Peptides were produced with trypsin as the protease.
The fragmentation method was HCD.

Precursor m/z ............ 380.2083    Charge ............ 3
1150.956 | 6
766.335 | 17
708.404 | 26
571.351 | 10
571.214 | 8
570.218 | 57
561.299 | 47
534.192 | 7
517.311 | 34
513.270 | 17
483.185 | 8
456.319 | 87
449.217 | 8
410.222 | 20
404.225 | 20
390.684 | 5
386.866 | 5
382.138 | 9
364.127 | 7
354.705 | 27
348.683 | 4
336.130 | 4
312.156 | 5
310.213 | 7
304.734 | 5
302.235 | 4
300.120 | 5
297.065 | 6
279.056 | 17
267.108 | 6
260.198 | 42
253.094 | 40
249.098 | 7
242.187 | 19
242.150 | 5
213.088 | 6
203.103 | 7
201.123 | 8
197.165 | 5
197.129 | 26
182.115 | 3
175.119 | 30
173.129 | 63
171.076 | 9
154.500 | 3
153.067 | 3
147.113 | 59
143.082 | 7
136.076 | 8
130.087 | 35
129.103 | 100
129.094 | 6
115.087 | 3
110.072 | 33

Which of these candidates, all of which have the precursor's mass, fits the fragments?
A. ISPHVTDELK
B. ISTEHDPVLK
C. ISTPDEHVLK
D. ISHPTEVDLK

(B)
b and y ion matches: 4 for A, 9 for B, 5 for C and 4 for D.

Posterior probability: 0.99
Fragment ions:
- y1 +K, 147.113
- y2 +L, 260.198
- y4 +PV, 456.319
- y5 +D, 571.351
- y6 +H, 708.404
- y6++, 354.705
- y9++ +STE, 513.270
- b2 +IS, 201.123
- b7++, 390.684
- y1-H2O, 129.103
- y1-NH3, 130.087
- y2-H2O, 242.187
- y7-H2O++, 410.222
- a2, 173.129
- internal PV, 197.129
- internal DP, 213.088
- internal EH-H2O, 249.098
- internal HD, 253.094
- internal EH, 267.108
- internal PVL, 310.213
- internal DPV, 312.156
- internal EHD-H2O, 364.127
- internal EHD, 382.138
- internal HDPV, 449.217
- internal TEHD, 483.185
- imm(H), 110.072